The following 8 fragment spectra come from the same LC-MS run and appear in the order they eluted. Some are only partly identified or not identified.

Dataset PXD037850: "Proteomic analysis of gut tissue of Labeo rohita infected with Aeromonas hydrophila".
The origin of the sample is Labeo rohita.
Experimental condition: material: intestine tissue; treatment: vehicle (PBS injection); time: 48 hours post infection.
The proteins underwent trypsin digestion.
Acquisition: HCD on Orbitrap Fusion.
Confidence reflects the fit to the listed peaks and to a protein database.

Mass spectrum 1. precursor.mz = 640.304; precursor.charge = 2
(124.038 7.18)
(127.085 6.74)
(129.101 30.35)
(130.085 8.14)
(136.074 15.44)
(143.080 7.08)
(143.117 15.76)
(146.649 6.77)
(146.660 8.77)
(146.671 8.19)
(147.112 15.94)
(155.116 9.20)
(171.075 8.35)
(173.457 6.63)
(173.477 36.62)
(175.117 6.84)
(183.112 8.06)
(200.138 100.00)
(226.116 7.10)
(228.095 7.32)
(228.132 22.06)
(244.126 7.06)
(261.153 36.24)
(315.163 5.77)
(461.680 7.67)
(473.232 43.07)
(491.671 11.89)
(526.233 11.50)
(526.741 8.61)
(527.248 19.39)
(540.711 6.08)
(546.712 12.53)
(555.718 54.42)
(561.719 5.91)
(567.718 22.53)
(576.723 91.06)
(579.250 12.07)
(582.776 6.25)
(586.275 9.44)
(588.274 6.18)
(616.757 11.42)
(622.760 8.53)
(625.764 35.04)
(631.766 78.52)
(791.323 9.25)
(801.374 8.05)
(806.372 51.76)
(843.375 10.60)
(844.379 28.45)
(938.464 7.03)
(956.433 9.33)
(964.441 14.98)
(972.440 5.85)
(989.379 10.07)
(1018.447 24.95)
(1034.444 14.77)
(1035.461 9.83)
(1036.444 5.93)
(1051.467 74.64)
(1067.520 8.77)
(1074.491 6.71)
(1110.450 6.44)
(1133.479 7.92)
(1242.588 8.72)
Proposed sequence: NISYGRDPDNK at M+1
Match confidence: 90%
Chemical formula: C53H83N17O20; Bonds covered: 7 of 10; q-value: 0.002; Precursor neutral mass: 1278.593 Da (M+1 peak)
Marked peaks:
| m/z | ion |
|---|---|
| 147.112 | y(1) +K |
| 261.153 | y(2) +N |
| 473.232 | y(4) +PD |
| 801.374 | y(7) +GRD |
| 964.441 | y(8) +Y |
| 1051.467 | y(9) +S |
| 526.233 | y(9)++ |
| 582.776 | y(10)++ +I |
| 228.132 | b(2) +NI |
| 315.163 | b(3) +S |
| 806.372 | b(7) |
| 1018.447 | b(9) +PD |
| 129.101 | y(1)-H2O |
| 130.085 | y(1)-NH3 |
| 244.126 | y(2)-NH3 |
| 1034.444 | y(9)-NH3 |
| 200.138 | a(2) |
| 136.074 | immonium Y |

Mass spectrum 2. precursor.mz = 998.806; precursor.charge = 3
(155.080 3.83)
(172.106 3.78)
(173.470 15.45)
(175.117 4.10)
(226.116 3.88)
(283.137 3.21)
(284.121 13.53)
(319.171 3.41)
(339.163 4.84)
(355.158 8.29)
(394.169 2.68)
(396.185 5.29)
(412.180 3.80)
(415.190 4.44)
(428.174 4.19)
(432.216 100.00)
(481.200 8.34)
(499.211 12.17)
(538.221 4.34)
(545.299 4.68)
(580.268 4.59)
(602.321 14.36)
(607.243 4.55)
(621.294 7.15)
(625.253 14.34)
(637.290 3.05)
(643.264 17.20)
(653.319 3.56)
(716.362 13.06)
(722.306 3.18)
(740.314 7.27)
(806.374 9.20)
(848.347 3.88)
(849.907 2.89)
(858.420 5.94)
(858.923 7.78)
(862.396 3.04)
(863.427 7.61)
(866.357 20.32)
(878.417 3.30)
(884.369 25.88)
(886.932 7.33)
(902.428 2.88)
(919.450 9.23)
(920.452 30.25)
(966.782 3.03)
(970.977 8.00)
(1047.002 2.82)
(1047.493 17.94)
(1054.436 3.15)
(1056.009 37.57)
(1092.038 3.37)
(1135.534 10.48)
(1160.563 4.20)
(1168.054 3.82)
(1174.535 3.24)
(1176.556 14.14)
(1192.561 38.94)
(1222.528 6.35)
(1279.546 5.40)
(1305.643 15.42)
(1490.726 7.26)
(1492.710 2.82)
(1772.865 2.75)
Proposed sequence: GSPGEAGSP[Oxidation]GAP[Oxidation]GPAGPQGQLGSQGFNGLP[Oxidation]GSR
Match confidence: 50%
Precursor neutral mass: 2993.396 Da
Marked peaks:
| m/z | ion |
|---|---|
| 175.117 | y(1) +R |
| 319.171 | y(3) +GS |
| 432.216 | y(4) +P[Oxidation] |
| 545.299 | y(5) +L |
| 602.321 | y(6) +G |
| 716.362 | y(7) +N |
| 863.427 | y(8) +F |
| 920.452 | y(9) +G |
| 1135.534 | y(11) +SQ |
| 1192.561 | y(12) +G |
| 1305.643 | y(13) +L |
| 1490.726 | y(15) +GQ |
| 858.420 | y(17)++ +PQ |
| 1772.865 | y(18) +G |
| 886.932 | y(18)++ |
| 970.977 | y(20)++ +PA |
| 1056.009 | y(22)++ +P[Oxidation]G |
| 1176.556 | y(25)++ +P[Oxidation]GA |
| 428.174 | b(5) |
| 499.211 | b(6) +A |
| 643.264 | b(8) +GS |
| 884.369 | b(11) +P[Oxidation]GA |
| 1054.436 | b(13) +P[Oxidation]G |
| 1222.528 | b(15) +PA |
| 1279.546 | b(16) +G |
| 415.190 | y(4)-NH3 |
| 849.907 | y(17)-NH3++ |
| 878.417 | y(18)-NH3++ |
| 1047.002 | y(22)-H2O++ |
| 1047.493 | y(22)-NH3++ |
| 1168.054 | y(25)-NH3++ |
| 481.200 | b(6)-H2O |
| 538.221 | b(7)-H2O |
| 625.253 | b(8)-H2O |
| 866.357 | b(11)-H2O |
| 155.080 | PG internal |
| 226.116 | PQ internal |
| 283.137 | GPQ internal |
| 284.121 | PGE internal |
| 339.163 | AP[Oxidation]GP internal |
| 355.158 | PGEA internal |
| 396.185 | P[Oxidation]GPAG internal |
| 412.180 | PGEAG internal |
| 858.923 | y(17)++ isotope |

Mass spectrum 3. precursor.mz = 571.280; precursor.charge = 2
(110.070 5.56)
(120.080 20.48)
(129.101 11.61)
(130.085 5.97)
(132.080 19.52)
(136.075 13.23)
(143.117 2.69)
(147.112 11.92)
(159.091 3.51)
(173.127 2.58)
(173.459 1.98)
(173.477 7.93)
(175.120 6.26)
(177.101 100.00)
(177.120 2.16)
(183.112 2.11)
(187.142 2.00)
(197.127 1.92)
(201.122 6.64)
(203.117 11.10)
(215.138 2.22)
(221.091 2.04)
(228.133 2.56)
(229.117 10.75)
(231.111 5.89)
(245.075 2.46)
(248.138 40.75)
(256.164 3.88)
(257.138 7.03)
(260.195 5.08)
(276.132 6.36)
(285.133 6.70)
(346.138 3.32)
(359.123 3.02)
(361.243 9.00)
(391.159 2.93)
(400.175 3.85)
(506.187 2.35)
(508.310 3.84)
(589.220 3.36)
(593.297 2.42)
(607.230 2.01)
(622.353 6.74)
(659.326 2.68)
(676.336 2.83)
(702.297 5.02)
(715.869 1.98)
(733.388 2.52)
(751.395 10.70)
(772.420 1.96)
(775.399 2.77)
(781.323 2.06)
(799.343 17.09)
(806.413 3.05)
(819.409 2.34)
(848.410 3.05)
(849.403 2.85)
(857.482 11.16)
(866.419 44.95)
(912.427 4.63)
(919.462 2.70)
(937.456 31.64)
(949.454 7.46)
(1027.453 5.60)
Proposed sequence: [Carbamidomethyl]-FADENFTLK
Match confidence: 75%
Precursor neutral mass: 1140.545 Da
Marked peaks:
| m/z | ion |
|---|---|
| 147.112 | y(1) +K |
| 260.195 | y(2) +L |
| 361.243 | y(3) +T |
| 508.310 | y(4) +F |
| 622.353 | y(5) +N |
| 751.395 | y(6) +E |
| 866.419 | y(7) +D |
| 937.456 | y(8) +A |
| 276.132 | b(2) +[Carbamidomethyl]-FA |
| 391.159 | b(3) +D |
| 129.101 | y(1)-H2O |
| 130.085 | y(1)-NH3 |
| 733.388 | y(6)-H2O |
| 848.410 | y(7)-H2O |
| 177.101 | a(1) |
| 248.138 | a(2) |
| 187.142 | TL-CO internal |
| 197.127 | TL-H2O internal |
| 215.138 | TL internal |
| 245.075 | DE internal |
| 506.187 | DENF internal |
| 120.080 | immonium F |

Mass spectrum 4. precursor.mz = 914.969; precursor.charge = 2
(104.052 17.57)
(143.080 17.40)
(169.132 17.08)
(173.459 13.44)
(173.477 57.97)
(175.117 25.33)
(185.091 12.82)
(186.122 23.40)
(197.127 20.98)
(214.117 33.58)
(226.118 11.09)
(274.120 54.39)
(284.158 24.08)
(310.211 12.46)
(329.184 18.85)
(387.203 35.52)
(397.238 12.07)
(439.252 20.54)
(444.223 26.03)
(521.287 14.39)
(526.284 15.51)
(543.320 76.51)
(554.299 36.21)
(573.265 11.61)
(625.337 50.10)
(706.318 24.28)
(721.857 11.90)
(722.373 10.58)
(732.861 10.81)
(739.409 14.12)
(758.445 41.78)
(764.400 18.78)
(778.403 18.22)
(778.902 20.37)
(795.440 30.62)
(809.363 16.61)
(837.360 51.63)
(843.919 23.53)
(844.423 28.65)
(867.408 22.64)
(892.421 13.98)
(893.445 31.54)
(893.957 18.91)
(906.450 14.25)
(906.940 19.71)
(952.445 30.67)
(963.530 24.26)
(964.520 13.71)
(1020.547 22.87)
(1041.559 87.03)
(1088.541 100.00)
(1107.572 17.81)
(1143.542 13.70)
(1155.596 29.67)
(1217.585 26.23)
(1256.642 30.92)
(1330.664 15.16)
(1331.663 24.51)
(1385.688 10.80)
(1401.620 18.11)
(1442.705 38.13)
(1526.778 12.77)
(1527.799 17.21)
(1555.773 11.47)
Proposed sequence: N[Deamidated]VSPVLEPVGC[Carbamidomethyl]STLAQR at M+1
Match confidence: 70%
Other candidates: NVSPVLEPVGC[Carbamidomethyl]STLAQR at M+2 (prob. 10%)
Precursor neutral mass: 1827.923 Da (M+1 peak)
Marked peaks (top candidate):
| m/z | ion |
|---|---|
| 175.117 | y(1) +R |
| 892.421 | y(8) |
| 1088.541 | y(10) +PV |
| 1217.585 | y(11) +E |
| 1330.664 | y(12) +L |
| 1526.778 | y(14) +PV |
| 1331.663 | y(12) isotope |

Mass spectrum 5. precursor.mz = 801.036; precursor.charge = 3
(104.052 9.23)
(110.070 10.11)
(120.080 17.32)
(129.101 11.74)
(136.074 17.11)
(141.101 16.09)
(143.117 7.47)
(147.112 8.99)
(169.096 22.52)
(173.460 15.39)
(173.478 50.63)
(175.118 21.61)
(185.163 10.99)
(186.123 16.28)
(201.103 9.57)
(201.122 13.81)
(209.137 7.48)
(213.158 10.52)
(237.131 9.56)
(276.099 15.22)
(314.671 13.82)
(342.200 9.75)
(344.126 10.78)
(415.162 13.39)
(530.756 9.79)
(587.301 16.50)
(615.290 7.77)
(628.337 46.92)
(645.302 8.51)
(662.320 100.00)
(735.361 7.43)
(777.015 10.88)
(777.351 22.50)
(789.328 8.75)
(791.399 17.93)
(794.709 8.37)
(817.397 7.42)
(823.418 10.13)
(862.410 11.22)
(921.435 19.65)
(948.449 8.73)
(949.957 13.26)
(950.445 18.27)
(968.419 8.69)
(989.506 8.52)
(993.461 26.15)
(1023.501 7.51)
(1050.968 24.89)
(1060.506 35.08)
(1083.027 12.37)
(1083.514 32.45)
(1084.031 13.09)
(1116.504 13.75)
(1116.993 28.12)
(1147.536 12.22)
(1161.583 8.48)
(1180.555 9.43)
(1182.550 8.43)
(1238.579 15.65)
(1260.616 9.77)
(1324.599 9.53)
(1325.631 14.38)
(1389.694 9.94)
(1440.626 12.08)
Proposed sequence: APMN[Deamidated]SGPAC[Carbamidomethyl]RPPWVTDPGFADR at M+1
Match confidence: 90%
Chemical formula: C104H154N30O32S2; Bonds covered: 8 of 21; Precursor neutral mass: 2400.086 Da (M+1 peak)
Marked peaks:
| m/z | ion |
|---|---|
| 175.118 | y(1) +R |
| 662.320 | y(6) |
| 777.351 | y(7) +D |
| 921.435 | y(16)++ |
| 993.461 | y(18)++ +SG |
| 1050.968 | y(19)++ +N[Deamidated] |
| 1116.504 | y(20)++ +M |
| 777.015 | y(21)+++ +P |
| 169.096 | b(2) +AP |
| 415.162 | b(4) +MN[Deamidated] |
| 141.101 | a(2) |
| 344.126 | PMN[Deamidated] internal |
| 104.052 | immonium M |
| 120.080 | immonium F |

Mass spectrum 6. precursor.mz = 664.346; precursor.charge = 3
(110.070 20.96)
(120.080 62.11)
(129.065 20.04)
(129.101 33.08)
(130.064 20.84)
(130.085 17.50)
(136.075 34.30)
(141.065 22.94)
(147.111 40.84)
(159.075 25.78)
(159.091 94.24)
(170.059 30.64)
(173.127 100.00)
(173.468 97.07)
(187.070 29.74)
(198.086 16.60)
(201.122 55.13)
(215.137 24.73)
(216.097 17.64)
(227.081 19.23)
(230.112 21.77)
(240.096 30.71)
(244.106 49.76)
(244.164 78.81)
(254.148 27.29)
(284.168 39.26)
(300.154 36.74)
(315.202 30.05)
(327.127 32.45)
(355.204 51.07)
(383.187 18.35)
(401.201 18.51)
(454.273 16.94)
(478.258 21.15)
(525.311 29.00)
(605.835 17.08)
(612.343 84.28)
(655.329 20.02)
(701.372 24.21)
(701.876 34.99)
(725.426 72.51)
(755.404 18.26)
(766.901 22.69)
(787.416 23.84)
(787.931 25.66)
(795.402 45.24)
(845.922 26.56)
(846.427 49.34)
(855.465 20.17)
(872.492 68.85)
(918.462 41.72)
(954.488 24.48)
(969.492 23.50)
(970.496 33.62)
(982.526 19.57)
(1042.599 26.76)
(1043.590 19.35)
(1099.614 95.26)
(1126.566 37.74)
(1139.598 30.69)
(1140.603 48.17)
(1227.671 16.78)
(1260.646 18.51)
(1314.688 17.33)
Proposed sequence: ADLTGMSSQGGLFLSAVAHK at M+1
Match confidence: 90%
Chemical formula: C86H140N24O28S; Bonds covered: 17 of 19; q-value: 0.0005; Precursor neutral mass: 1990.016 Da (M+1 peak)
Marked peaks:
| m/z | ion |
|---|---|
| 147.111 | y(1) +K |
| 284.168 | y(2) +H |
| 355.204 | y(3) +A |
| 454.273 | y(4) +V |
| 525.311 | y(5) +A |
| 612.343 | y(6) +S |
| 725.426 | y(7) +L |
| 872.492 | y(8) +F |
| 1042.599 | y(10) +GL |
| 1099.614 | y(11) +G |
| 1227.671 | y(12) +Q |
| 1314.688 | y(13) +S |
| 701.372 | y(14)++ +S |
| 766.901 | y(15)++ +M |
| 795.402 | y(16)++ +G |
| 845.922 | y(17)++ +T |
| 187.070 | b(2) +AD |
| 300.154 | b(3) +L |
| 401.201 | b(4) +T |
| 129.101 | y(1)-H2O |
| 130.085 | y(1)-NH3 |
| 855.465 | y(8)-NH3 |
| 605.835 | y(12)-NH3++ |
| 383.187 | b(4)-H2O |
| 159.075 | a(2) |
| 173.127 | LS-CO internal |
| 198.086 | SQ-H2O internal |
| 201.122 | LS internal |
| 215.137 | LT internal |
| 216.097 | SQ internal |
| 110.070 | immonium H |
| 120.080 | immonium F |
| 701.876 | y(14)++ isotope |
| 846.427 | y(17)++ isotope |

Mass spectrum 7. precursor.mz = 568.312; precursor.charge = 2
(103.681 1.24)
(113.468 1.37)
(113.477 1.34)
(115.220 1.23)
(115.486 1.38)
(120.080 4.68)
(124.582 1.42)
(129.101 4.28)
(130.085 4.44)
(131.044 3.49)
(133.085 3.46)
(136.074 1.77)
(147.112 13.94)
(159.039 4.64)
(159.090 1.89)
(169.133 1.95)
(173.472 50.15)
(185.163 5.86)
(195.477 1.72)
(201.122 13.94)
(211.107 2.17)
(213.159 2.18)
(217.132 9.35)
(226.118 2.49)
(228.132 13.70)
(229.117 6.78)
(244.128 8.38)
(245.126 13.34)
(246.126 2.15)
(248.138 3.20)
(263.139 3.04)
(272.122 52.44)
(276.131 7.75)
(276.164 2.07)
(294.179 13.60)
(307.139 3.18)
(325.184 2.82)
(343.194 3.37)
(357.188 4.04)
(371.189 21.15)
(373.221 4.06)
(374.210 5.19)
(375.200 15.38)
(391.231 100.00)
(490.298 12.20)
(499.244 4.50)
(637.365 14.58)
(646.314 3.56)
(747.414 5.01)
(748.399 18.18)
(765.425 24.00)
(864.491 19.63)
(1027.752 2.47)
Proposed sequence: [Carbamyl]-DIVQFVPFK
Match confidence: 90%
Chemical formula: C55H82N12O14; Bonds covered: 8 of 8; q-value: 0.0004; Precursor neutral mass: 1134.609 Da
Marked peaks:
| m/z | ion |
|---|---|
| 147.112 | y(1) +K |
| 294.179 | y(2) +F |
| 391.231 | y(3) +P |
| 490.298 | y(4) +V |
| 637.365 | y(5) +F |
| 765.425 | y(6) +Q |
| 864.491 | y(7) +V |
| 159.039 | b(1) +[Carbamyl]-D |
| 272.122 | b(2) +I |
| 371.189 | b(3) +V |
| 499.244 | b(4) +Q |
| 646.314 | b(5) +F |
| 129.101 | y(1)-H2O |
| 130.085 | y(1)-NH3 |
| 373.221 | y(3)-H2O |
| 748.399 | y(6)-NH3 |
| 131.044 | a(1) |
| 244.128 | a(2) |
| 343.194 | a(3) |
| 185.163 | IV-CO internal |
| 213.159 | IV internal |
| 217.132 | PF-CO internal |
| 228.132 | VQ internal |
| 245.126 | PF internal |
| 248.138 | QF-CO internal |
| 276.131 | QF internal |
| 375.200 | VQF internal |
| 120.080 | immonium F |

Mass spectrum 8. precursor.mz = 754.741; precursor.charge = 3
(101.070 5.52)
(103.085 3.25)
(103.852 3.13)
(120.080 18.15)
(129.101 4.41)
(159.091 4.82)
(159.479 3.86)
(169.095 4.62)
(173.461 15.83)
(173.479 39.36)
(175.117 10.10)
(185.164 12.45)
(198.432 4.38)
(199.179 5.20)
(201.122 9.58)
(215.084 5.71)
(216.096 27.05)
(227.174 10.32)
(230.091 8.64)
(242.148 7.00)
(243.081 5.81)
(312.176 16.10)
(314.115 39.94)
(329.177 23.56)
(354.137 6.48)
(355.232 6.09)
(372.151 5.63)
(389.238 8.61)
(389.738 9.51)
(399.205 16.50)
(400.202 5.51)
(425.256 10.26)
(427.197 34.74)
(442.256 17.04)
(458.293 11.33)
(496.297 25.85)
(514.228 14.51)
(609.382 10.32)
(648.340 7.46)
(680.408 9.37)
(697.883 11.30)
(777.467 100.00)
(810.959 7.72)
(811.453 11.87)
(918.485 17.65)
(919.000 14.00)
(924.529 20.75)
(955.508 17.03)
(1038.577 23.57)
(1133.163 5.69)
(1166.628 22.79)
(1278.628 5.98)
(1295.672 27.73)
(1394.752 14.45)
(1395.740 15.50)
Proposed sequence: C[Pyro-carbamidomethyl]VALSQLLVEQNFPAIAIHR
Match confidence: 75%
Precursor neutral mass: 2261.201 Da
Marked peaks:
| m/z | ion |
|---|---|
| 175.117 | y(1) +R |
| 312.176 | y(2) +H |
| 425.256 | y(3) +I |
| 496.297 | y(4) +A |
| 609.382 | y(5) +I |
| 680.408 | y(6) +A |
| 777.467 | y(7) +P |
| 389.238 | y(7)++ |
| 924.529 | y(8) +F |
| 1038.577 | y(9) +N |
| 1166.628 | y(10) +Q |
| 1295.672 | y(11) +E |
| 648.340 | y(11)++ |
| 1394.752 | y(12) +V |
| 697.883 | y(12)++ |
| 810.959 | y(14)++ +LL |
| 918.485 | y(16)++ +SQ |
| 243.081 | b(2) +C[Pyro-carbamidomethyl]V |
| 314.115 | b(3) +A |
| 427.197 | b(4) +L |
| 514.228 | b(5) +S |
| 1278.628 | y(11)-NH3 |
| 215.084 | a(2) |
| 399.205 | a(4) |
| 169.095 | PA internal |
| 199.179 | LL-CO internal |
| 201.122 | LS internal |
| 216.096 | SQ internal |
| 227.174 | LL internal |
| 242.148 | QL internal |
| 329.177 | LSQ internal |
| 354.137 | EQN-H2O internal |
| 355.232 | QLL internal |
| 372.151 | EQN internal |
| 101.070 | immonium Q |
| 120.080 | immonium F |
| 811.453 | y(14)++ isotope |